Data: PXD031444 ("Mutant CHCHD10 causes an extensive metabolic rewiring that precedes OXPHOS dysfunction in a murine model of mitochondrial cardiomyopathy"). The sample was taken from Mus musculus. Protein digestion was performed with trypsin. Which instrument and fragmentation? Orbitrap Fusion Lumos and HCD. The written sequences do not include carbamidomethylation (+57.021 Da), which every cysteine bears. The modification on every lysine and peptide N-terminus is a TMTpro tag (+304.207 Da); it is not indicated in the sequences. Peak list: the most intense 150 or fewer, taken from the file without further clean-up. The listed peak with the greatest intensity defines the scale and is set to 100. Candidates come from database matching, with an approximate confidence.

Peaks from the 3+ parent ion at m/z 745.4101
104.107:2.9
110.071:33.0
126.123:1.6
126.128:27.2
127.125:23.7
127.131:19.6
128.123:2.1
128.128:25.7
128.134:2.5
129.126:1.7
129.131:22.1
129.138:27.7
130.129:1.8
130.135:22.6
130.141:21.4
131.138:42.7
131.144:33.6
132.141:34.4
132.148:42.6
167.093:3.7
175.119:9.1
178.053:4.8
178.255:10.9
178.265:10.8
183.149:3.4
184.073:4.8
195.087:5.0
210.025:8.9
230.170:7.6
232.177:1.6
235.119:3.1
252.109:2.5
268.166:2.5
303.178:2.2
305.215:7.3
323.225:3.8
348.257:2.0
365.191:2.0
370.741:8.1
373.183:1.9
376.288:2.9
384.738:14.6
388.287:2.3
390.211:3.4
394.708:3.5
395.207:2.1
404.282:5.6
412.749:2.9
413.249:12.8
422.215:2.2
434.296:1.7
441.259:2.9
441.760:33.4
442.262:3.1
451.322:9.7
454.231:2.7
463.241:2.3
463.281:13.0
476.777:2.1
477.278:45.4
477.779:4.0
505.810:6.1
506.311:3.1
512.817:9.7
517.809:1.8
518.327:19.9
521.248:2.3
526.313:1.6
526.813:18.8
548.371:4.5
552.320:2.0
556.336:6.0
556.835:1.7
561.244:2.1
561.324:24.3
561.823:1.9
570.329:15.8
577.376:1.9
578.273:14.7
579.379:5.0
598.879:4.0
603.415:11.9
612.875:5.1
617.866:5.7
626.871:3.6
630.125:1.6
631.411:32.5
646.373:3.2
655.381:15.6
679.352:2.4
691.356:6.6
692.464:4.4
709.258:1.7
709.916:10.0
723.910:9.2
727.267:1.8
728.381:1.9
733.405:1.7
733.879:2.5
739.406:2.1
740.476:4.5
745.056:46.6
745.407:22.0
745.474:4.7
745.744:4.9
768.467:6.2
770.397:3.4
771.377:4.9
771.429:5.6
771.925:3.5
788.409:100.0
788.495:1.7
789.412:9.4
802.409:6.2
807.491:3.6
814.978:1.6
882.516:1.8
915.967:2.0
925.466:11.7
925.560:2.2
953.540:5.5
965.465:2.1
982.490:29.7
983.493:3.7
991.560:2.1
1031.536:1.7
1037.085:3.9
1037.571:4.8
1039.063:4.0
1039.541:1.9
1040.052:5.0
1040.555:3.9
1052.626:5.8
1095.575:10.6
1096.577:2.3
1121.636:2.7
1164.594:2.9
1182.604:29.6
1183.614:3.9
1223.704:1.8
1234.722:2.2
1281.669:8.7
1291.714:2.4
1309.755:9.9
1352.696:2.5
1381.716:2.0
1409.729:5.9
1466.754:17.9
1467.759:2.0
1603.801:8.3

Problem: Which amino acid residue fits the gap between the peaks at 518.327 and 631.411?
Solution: For a gap of 113.084, the match is leucine or isoleucine (L/I), with residue mass 113.084.

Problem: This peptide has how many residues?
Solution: Residue count: 20.

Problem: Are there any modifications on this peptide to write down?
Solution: Nope.

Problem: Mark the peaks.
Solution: 175.119 is y(1), 303.178 is y(3), 390.211 is y(4), 521.248 is y(5), 578.273 is y(6), 691.356 is y(7), 788.409 is y(8), 394.708 is y(8)^2, 925.466 is y(9), 463.241 is y(9)^2, 982.490 is y(10), 1095.575 is y(11), 1182.604 is y(12), 1281.669 is y(13), 1409.729 is y(15), 1466.754 is y(16), 733.879 is y(16)^2, 1603.801 is y(17), 802.409 is y(17)^2, 915.967 is y(19)^2, 404.282 is b(1), 518.327 is b(2), 631.411 is b(3), 768.467 is b(4), 384.738 is b(4)^2, 413.249 is b(5)^2, 882.516 is b(6), 441.760 is b(6)^2, 953.540 is b(7), 477.278 is b(7)^2, 1052.626 is b(8), 526.813 is b(8)^2, 570.329 is b(9)^2, 626.871 is b(10)^2, 1309.755 is b(11), 655.381 is b(11)^2, 723.910 is b(12)^2, 373.183 is y(4)-17, 561.244 is y(6)-17, 770.397 is y(8)-18, 771.377 is y(8)-17, 454.231 is y(9)-18^2, 965.465 is y(10)-17, 1164.594 is y(12)-18, 517.809 is b(8)-18^2, 1121.636 is b(9)-18, 561.324 is b(9)-18^2, 1234.722 is b(10)-18, 617.866 is b(10)-18^2, 646.373 is b(11)-18^2, 376.288 is a(1), 603.415 is a(3), 740.476 is a(4), 925.560 is a(7), 739.406 is parent-18^3, 745.407 is parent^3, 167.093 is internal HG-28, 195.087 is internal HG, 235.119 is internal HP, 252.109 is internal HGG, 268.166 is internal PIG, 365.191 is internal NIH, 422.215 is internal NIHG, 110.071 is imm H, 305.215 is intact tag, 126.123 is tag reporter, 126.128 is tag reporter, 127.125 is tag reporter, 127.131 is tag reporter, 128.123 is tag reporter, 128.128 is tag reporter, 128.134 is tag reporter, 129.126 is tag reporter, 129.131 is tag reporter, 129.138 is tag reporter, 130.129 is tag reporter, 130.135 is tag reporter, 130.141 is tag reporter, 131.138 is tag reporter, 131.144 is tag reporter, 132.141 is tag reporter, 132.148 is tag reporter, 395.207 is y(8)^2+i, 442.262 is b(6)^2+i, 477.779 is b(7)^2+i, 561.823 is b(9)-18^2+i, 745.744 is parent^3+i, 789.412 is y(8)+i, 983.493 is y(10)+i, 1096.577 is y(11)+i, 1183.614 is y(12)+i, 1467.759 is y(16)+i

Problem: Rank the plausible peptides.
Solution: VNIHGGAVSLGHPIGMSGAR
Estimated confidence: firm, 99%

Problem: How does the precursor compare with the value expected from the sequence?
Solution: Expected m/z 745.4098; deviation +0.5 ppm.

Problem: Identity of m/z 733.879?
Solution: It is y(16)^2 at m/z 733.879: the last 16 residues (GGAVSLGHPIGMSGAR), charge 2+.